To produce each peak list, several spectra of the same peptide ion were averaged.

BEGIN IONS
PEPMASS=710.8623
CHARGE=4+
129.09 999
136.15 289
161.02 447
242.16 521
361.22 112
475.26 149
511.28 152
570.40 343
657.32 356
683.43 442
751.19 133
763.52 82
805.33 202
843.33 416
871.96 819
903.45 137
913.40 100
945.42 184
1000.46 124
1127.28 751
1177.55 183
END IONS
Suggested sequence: STAAEKPVENATVVAHENSTTVENTLK - 0.60
Assigned peaks:
129.09: y1-H2O
871.96: y16++
1127.28: y21++
242.16: y2-H2O or b3-H2O
161.02: a2
657.32: a7
570.40: b6-H2O
475.26: y4
361.22: y3
913.40: b9

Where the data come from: The specimen is from Zea mays. Method used for fragmentation: HCD. MS2 resolution: low (0.5 m/z tolerance).